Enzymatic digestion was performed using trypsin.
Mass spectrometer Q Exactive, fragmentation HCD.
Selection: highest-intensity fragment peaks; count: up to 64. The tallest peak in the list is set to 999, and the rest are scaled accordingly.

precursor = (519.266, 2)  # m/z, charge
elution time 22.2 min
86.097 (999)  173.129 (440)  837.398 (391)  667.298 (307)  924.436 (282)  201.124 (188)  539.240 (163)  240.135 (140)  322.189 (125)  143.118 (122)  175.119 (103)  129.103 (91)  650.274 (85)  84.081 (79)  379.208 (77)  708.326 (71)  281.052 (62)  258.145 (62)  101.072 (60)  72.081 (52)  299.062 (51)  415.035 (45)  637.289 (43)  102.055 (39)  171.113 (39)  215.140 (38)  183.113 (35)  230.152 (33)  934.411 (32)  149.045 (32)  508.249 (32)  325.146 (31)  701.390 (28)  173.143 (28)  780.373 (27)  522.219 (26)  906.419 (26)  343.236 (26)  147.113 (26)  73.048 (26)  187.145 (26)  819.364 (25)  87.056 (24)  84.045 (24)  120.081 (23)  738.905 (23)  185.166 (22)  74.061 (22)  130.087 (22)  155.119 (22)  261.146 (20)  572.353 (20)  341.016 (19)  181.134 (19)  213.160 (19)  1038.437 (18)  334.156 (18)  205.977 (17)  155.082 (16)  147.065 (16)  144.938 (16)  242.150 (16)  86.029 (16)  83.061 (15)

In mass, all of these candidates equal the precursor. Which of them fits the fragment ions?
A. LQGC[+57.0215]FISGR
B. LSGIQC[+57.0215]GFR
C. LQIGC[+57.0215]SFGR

B, sequence LSGIQC[+57.0215]GFR. Count of matched b and y ions: 3 for A, 10 for B and 4 for C.

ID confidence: very strong
Ion assignments: 84.05 [Q-NH3 immonium], 86.10 [L/I immonium], 101.07 [Q immonium], 120.08 [F immonium], 143.12 [internal GI-CO], 171.11 [internal GI], 173.13 [a2], 175.12 [y1], 183.11 [b2-H2O], 201.12 [b2], 230.15 [a3], 240.14 [b3-H2O], 242.15 [internal IQ], 258.15 [b3], 322.19 [y2], 334.16 [y5^2+], 379.21 [y3], 522.22 [y4-NH3], 539.24 [y4], 650.27 [y5-NH3], 667.30 [y5], 837.40 [y7], 906.42 [y8-H2O], 924.44 [y8]